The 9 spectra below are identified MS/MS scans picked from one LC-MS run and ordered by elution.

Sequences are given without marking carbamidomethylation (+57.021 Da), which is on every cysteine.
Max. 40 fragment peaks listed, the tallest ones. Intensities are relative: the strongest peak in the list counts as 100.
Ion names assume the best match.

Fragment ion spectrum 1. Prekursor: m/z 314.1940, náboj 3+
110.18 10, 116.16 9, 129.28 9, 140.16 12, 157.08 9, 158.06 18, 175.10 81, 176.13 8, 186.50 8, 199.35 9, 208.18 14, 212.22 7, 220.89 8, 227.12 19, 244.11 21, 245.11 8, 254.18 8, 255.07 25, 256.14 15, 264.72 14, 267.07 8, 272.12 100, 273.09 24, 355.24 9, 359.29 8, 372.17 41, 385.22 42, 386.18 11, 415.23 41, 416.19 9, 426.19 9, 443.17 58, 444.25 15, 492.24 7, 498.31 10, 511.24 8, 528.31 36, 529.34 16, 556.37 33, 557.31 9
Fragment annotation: y1-H2O (157.08), y1-NH3 (158.06), y1 (175.10), b3²⁺ (186.50), b2-NH3 (227.12), b2 (244.11), y2-H2O (254.18), y2-NH3 (255.07), y2 (272.12), b3 (372.17), y3 (385.22), y3 isotope (386.18), b4 (443.17), b4 isotope (444.25), y4 (498.31), b5 (556.37), b5 isotope (557.31)
Call: SRQALLPR (secure)
Backbone bonds with an ion: 6 of 7; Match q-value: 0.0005; Neutral mass: 939.560 Da

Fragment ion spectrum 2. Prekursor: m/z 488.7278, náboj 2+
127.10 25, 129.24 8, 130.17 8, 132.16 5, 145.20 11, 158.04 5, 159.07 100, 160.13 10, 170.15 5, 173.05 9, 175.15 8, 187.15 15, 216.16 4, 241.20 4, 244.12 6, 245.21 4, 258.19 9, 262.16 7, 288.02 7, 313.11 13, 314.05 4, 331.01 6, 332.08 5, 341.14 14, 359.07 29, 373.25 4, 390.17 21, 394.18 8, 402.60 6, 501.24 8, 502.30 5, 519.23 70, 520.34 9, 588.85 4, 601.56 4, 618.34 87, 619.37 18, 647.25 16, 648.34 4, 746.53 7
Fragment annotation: a2 (145.20), y1-NH3 (158.04), Imm-W (159.07), b2 (173.05), y1 (175.15), y2-H2O (244.12), y2 (262.16), b3-H2O (341.14), b3 (359.07), y3-NH3 (373.25), y3 (390.17), y4-H2O (501.24), y4 (519.23), y4 isotope (520.34), y5 (618.34), y5 isotope (619.37)
Call: DGWVEQSR (secure)
Backbone bonds with an ion: 6 of 7; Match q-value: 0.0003; Protein's organism: Methylorubrum extorquens; Neutral mass: 975.441 Da

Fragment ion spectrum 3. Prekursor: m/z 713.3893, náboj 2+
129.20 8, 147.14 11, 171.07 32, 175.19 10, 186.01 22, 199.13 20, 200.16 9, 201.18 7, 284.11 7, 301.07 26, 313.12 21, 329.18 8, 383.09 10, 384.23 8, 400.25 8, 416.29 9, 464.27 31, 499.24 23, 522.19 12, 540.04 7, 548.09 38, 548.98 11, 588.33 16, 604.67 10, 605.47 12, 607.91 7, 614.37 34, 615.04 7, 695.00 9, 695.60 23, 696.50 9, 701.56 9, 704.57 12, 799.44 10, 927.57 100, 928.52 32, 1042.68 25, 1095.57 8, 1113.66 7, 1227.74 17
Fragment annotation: y1-H2O (129.20), y1 (147.14), a2 (171.07), b2 (199.13), b3 (313.12), b4 (384.23), y3 (416.29), y8²⁺ (464.27), b5 (499.24), y5 (588.33), y11-H2O²⁺ (605.47), y11²⁺ (614.37), y6 (701.56), precursor-H2O²⁺ (704.57), y8 (927.57), y8 isotope (928.52), y9 (1042.68), y10-H2O (1095.57), y10 (1113.66), y11 (1227.74)
Call: VVNADPEIGDRLK (secure)
Backbone bonds with an ion: 8 of 12; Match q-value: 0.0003; Neutral mass: 1424.764 Da

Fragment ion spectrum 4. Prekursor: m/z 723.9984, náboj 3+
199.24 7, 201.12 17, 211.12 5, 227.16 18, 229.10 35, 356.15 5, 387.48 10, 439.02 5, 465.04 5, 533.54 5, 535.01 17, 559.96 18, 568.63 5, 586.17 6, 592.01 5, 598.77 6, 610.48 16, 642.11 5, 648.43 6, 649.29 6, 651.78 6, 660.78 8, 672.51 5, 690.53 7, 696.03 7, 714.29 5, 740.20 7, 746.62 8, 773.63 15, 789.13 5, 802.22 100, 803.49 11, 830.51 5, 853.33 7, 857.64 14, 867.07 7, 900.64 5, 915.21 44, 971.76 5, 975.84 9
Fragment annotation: a2 (201.12), b2-H2O (211.12), b2 (229.10), y8²⁺ (387.48), y15³⁺ (535.01), y17³⁺ (610.48), y13²⁺ (696.03), y8 (773.63), y15²⁺ (802.22), y16-H2O²⁺ (857.64), y17²⁺ (915.21), y18²⁺ (971.76)
Call: EVLPEPDEEDEDGEGGKGLR (probable)
Backbone bonds with an ion: 5 of 19; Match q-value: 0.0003; Protein's organism: Methylorubrum extorquens; Neutral mass: 2168.973 Da

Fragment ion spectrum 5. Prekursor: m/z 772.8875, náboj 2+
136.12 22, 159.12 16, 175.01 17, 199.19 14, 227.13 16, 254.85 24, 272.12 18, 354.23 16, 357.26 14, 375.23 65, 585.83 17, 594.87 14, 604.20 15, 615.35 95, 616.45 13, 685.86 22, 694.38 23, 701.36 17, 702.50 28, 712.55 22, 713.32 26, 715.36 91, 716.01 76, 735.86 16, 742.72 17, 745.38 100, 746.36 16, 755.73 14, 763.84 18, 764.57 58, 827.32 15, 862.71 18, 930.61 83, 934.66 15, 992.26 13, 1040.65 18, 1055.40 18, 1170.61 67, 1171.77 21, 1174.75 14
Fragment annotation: y1 (175.01), b2 (272.12), b3-NH3 (354.23), y3-H2O (357.26), y3 (375.23), b11²⁺ (585.83), b5 (615.35), b5 isotope (616.45), b13²⁺ (685.86), y13²⁺ (715.36), precursor-H2O²⁺ (763.84), y9 (930.61), b10 (1055.40), b11 (1170.61), b11 isotope (1171.77), y11 (1174.75)
Call: DRVEDLAANADLSR (secure)
Backbone bonds with an ion: 7 of 13; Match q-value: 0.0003; Protein's organism: Methylorubrum extorquens; Neutral mass: 1543.760 Da

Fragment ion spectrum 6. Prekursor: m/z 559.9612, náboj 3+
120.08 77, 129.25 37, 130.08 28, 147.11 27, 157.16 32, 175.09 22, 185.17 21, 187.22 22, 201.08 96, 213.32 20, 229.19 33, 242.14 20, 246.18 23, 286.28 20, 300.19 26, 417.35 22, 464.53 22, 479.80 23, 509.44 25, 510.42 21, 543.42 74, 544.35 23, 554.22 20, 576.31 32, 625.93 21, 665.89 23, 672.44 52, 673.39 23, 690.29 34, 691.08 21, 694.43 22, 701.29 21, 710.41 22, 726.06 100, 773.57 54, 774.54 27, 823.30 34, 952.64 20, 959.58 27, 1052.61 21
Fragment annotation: Imm-F (120.08), y1 (147.11), y2-NH3 (229.19), b2 (242.14), y2 (246.18), y5 (543.42), y5 isotope (544.35), y12²⁺ (625.93), y6 (672.44), y6 isotope (673.39), y13²⁺ (690.29), b7-H2O (701.29), y7 (773.57), y7 isotope (774.54), y9 (959.58)
Call: LQGEGSFGETEALLVK (secure)
Backbone bonds with an ion: 9 of 15; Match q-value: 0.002; Neutral mass: 1676.862 Da

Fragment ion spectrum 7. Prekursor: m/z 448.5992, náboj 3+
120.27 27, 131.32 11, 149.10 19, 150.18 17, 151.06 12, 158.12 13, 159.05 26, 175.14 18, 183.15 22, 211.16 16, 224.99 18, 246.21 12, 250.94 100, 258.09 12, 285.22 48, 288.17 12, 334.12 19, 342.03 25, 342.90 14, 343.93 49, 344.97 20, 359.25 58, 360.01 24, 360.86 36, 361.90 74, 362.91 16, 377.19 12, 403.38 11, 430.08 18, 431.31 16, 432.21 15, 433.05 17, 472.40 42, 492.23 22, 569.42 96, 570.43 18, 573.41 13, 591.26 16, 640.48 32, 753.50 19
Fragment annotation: y1-NH3 (158.12), y1 (175.14), y2 (246.21), y5²⁺ (285.22), b3-H2O (288.17), b6-H2O²⁺ (343.93), y3 (359.25), y7²⁺ (377.19), y4 (472.40), b4 (492.23), y5 (569.42), y5 isotope (570.43), b5 (591.26), y6 (640.48), y7 (753.50)
Call: ASFWVIAPLLAR (secure)
Backbone bonds with an ion: 8 of 11; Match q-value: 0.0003; Protein's organism: Methylorubrum extorquens; Neutral mass: 1342.776 Da

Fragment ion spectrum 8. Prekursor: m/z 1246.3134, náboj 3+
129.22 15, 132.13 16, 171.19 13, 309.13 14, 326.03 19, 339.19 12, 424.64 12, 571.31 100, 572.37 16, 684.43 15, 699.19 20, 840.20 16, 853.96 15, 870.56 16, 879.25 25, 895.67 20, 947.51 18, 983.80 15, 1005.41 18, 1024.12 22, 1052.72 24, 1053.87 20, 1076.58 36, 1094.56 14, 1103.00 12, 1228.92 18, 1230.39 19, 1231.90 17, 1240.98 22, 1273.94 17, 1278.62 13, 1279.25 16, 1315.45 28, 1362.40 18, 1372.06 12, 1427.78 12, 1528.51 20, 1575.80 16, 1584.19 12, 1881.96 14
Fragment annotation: y1-H2O (129.22), b3 (339.19), y5 (571.31), y5 isotope (572.37), y6 (684.43), y7 (870.56), b10-NH3 (1094.56), b23-H2O²⁺ (1231.90), b23²⁺ (1240.98), y23²⁺ (1278.62), b25²⁺ (1362.40), y14 (1575.80), b29²⁺ (1584.19)
Call: [Gln->pyro-Glu]-QKVSESIEINAPADKVWAIVGNFQDGSWIPVVEK (probable)
Backbone bonds with an ion: 8 of 33; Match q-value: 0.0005; Neutral mass: 3735.918 Da

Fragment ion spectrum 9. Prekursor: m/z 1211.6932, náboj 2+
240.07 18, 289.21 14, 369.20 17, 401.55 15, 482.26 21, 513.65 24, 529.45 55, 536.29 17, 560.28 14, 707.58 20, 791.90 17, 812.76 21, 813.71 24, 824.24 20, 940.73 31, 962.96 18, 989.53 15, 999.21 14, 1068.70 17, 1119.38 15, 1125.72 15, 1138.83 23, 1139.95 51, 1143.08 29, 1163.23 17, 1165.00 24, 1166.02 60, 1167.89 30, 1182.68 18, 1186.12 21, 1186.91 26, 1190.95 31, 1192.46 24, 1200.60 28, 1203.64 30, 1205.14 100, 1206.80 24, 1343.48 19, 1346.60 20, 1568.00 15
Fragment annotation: b4-NH3 (369.20), y3 (401.55), b5-NH3 (482.26), y4 (529.45), y7 (812.76), y8 (940.73), y18²⁺ (962.96), y9 (1068.70), b12-NH3 or y22-H2O²⁺ (1138.83), y10 (1139.95), precursor-NH3²⁺ (1203.64)
Call: QSLGISALSLANQAQQGILQLLR (probable)
Backbone bonds with an ion: 7 of 22; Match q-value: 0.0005; Neutral mass: 2421.372 Da

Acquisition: The sample material stems from Methylorubrum extorquens PA1. Experimental condition: strain: PA1; material: bacterial cells. Digestion of the proteins employed trypsin. The fragmentation method was HCD, and the measurements were made on Orbitrap Fusion. MS2 resolution: low (0.5 m/z tolerance).